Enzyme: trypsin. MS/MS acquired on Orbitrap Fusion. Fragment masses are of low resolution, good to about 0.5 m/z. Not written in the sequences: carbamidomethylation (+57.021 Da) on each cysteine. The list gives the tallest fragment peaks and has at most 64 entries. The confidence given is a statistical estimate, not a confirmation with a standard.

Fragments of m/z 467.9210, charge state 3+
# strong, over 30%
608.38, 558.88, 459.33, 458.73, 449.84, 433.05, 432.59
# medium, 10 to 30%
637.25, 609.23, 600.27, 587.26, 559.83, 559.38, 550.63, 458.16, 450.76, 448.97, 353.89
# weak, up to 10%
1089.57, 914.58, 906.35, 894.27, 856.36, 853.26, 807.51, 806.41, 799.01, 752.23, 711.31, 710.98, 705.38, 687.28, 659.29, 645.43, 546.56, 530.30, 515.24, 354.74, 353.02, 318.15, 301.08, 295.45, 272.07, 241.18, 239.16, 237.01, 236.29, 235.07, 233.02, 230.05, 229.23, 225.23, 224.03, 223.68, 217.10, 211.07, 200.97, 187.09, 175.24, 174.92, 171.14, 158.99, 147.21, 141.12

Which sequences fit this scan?
GEVGHVYNIGTKK
Est. probability: 99%

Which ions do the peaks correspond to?
mz,ion
433.05,y4
608.38,y11^2+
558.88,y10^2+
353.89,y9^3+
448.97,y12^3+
550.63,y10-NH3^2+
187.09,b2
546.56,y5
530.30,y9^2+
158.99,a2
856.36,b8
806.41,y7-NH3

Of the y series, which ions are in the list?
y4, y5, y9, y10, y11 and y12.